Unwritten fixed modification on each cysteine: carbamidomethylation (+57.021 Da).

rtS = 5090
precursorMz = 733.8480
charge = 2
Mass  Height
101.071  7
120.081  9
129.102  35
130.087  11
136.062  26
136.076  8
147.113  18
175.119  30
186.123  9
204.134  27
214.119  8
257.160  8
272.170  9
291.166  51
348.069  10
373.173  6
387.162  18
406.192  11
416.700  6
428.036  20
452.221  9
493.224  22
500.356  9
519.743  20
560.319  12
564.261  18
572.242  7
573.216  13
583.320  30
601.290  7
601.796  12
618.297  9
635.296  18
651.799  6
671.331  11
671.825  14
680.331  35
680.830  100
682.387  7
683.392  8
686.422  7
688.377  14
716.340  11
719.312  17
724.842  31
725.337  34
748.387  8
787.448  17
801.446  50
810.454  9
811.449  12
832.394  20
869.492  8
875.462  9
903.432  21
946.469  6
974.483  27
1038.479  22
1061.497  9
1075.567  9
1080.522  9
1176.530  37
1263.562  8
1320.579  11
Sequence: RDDNAFLAASDSGK - 99%
Monoisotopic mass: 1465.6797 Da
Mass error: +1.2 ppm
Share of listed intensity explained: 43%
Bond coverage: 10 of 13
Precursor neutral mass: 1465.681 Da
Assigned peaks: 120.08 = Imm-F, 129.10 = y1-H2O, 130.09 = y1-NH3, 147.11 = y1, 186.12 = y2-H2O, 204.13 = y2, 291.17 = y3, 387.16 = b3, 406.19 = y4, 416.70 = b7^2, 452.22 = b8^2, 493.22 = y5, 564.26 = y6, 572.24 = b5, 635.30 = y7, 719.31 = b6, 724.84 = precursor-H2O^2, 725.34 = precursor-NH3^2, 748.39 = y8, 832.39 = b7, 903.43 = b8, 1061.50 = b10, 1080.52 = y11, 1176.53 = b11, 1263.56 = b12, 1320.58 = b13

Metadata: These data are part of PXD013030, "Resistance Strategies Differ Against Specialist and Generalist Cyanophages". Proteolytic enzyme: trypsin. Data were collected with HCD fragmentation on Q Exactive.